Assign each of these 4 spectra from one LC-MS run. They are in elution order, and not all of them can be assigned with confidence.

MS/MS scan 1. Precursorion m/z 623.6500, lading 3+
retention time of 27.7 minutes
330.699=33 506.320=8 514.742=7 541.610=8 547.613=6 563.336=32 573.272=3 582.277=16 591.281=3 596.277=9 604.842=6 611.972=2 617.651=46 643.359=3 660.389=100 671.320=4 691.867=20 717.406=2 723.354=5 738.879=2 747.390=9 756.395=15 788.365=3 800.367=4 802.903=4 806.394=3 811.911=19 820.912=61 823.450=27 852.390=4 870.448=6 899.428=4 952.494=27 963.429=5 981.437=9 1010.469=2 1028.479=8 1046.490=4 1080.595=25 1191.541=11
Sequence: EVEEC(+71.04)KKEYPGAFIR
P(correct): 0.90
Error: +7.7 ppm; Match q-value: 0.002
Fragment ions: [(330.699, "y6^2+"), (506.320, "y4"), (514.742, "b8-H2O^2+"), (547.613, "y13^3+"), (563.336, "y5"), (596.277, "b9-H2O^2+"), (604.842, "y10^2+"), (617.651, "p-H2O^3+"), (643.359, "y6-NH3"), (660.389, "y6"), (691.867, "y11^2+"), (747.390, "y12-H2O^2+"), (756.395, "y12^2+"), (811.911, "y13-H2O^2+"), (820.912, "y13^2+"), (823.450, "y7"), (870.448, "y14^2+"), (899.428, "b7-H2O"), (952.494, "y8"), (1028.479, "b8-H2O"), (1046.490, "b8"), (1080.595, "y9"), (1191.541, "b9-H2O")]

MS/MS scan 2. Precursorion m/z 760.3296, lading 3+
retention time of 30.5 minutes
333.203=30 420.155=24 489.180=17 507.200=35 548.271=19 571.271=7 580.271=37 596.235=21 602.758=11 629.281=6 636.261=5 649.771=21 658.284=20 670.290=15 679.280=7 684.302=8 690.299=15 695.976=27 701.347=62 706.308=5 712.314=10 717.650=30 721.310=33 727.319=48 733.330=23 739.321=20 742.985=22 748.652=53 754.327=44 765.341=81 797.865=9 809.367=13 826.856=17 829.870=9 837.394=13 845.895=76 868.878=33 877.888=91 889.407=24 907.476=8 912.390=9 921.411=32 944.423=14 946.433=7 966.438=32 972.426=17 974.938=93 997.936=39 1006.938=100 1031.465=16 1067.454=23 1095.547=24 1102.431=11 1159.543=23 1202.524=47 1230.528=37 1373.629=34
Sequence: EHGNSPGYYDGRYWTM(+31.99)WK
P(correct): 0.15
Lower-ranked matches: EHGNSPGYYDGRYW(+31.99)TMWK (0.15); EHGNSPGYYDGRYWTMW(+31.99)K (0.10); something else (0.60)
Fragment ions (first sequence): [(507.200, "b5-H2O"), (571.271, "y8-H2O^2+"), (580.271, "y8^2+"), (596.235, "internal PGYYD"), (629.281, "y9-NH3^2+"), (658.284, "b12-H2O^2+"), (679.280, "b7"), (754.327, "p-H2O^3+"), (765.341, "y5-H2O"), (868.878, "y13-H2O^2+"), (877.888, "y13^2+"), (912.390, "y14-H2O^2+"), (921.411, "y14^2+"), (997.936, "y16-H2O^2+"), (1006.938, "y16^2+"), (1102.431, "b10-H2O"), (1159.543, "y8")]

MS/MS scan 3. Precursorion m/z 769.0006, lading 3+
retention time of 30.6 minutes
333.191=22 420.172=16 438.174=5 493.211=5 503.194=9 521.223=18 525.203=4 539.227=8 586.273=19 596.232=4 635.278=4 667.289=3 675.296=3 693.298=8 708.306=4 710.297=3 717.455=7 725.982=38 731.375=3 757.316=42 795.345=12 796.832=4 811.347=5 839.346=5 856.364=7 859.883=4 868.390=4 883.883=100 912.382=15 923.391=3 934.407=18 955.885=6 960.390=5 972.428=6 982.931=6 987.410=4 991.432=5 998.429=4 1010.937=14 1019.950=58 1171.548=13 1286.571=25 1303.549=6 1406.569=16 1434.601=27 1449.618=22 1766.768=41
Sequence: EHGNTPGYYDGRYWT(+27.99)M(+15.99)WK
P(correct): 0.55
Lower-ranked matches: EHGNTPGYYDGRYW(+15.99)T(+27.99)MWK (0.30); something else (0.15)
Fragment ions (first sequence): [(333.191, "y2"), (420.172, "b8-NH3^2+"), (438.174, "b4"), (539.227, "b5"), (586.273, "y8^2+"), (596.232, "b11^2+"), (635.278, "y9-NH3^2+"), (675.296, "b7-H2O"), (693.298, "b7"), (725.982, "y17^3+"), (795.345, "y5"), (839.346, "b8-NH3"), (856.364, "b8"), (883.883, "y13^2+"), (934.407, "y14^2+"), (982.931, "y15-NH3^2+"), (991.432, "y15^2+"), (1010.937, "y16-H2O^2+"), (1019.950, "y16^2+"), (1171.548, "y8"), (1286.571, "y9"), (1449.618, "y10"), (1766.768, "y13")]

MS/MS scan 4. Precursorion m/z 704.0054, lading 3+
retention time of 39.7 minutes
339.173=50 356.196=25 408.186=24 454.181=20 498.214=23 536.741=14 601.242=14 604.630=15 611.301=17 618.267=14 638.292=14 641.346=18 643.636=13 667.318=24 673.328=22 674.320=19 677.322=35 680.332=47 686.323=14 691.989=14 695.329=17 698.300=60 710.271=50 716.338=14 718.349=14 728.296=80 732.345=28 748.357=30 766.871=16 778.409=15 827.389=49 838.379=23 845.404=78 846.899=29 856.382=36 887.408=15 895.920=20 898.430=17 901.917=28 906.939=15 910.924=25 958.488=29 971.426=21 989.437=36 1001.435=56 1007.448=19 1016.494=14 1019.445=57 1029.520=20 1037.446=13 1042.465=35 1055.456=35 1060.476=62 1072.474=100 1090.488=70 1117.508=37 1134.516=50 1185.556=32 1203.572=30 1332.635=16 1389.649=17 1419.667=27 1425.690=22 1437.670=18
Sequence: no reliable match

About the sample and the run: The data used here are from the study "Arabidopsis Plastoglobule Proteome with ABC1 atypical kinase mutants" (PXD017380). The sample is from Arabidopsis thaliana. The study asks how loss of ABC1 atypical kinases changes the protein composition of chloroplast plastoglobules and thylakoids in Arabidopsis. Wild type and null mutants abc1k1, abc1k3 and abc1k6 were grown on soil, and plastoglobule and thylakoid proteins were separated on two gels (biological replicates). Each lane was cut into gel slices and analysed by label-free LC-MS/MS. Conditions of this sample: strain: Col-0; time: 2.5 weeks growth; medium: soil, 16 hour photoperiod. The protease used was trypsin. What were the spectra measured on? Q Exactive.